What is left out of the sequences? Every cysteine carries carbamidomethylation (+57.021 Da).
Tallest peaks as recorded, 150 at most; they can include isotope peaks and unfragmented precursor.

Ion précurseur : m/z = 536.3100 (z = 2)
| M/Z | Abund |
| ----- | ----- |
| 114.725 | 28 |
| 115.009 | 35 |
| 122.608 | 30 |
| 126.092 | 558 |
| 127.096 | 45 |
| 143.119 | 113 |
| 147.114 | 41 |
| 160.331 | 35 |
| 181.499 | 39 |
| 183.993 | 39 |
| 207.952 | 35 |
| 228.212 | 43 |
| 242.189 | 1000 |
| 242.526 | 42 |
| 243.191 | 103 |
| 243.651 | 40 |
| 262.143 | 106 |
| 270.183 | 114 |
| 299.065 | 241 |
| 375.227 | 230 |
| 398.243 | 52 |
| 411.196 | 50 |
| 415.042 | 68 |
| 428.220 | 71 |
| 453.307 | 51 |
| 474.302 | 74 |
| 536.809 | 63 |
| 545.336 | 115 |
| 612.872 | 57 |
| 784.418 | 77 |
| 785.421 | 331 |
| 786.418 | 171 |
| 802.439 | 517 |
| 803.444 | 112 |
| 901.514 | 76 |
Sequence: [+42.0106]-KVQEAVLDK [almost certain, 98%]
Chemical formula: C47H82N12O16 | Theoretical neutral mass: 1070.5972 Da | Precursor error: +7.7 ppm | Protein: Golgi phosphoprotein 3 (GOLPH3, Q9H4A6) | Position in protein: 216-224 | Species: Homo sapiens
Marked peaks:
147.114: y(1)
262.143: y(2)
375.227: y(3)
474.302: y(4)
545.336: y(5)
802.439: y(7)
901.514: y(8)
270.183: b(2)
398.243: b(3)
784.418: y(7)-H2O
785.421: y(7)-NH3
143.119: a(1)
242.189: a(2)
428.220: internal VQEA
243.191: a(2) isotope
786.418: y(7)-NH3 isotope
803.444: y(7) isotope

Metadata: The specimen is from Homo sapiens. Proteins were cut into peptides with trypsin. Acquired with HCD fragmentation.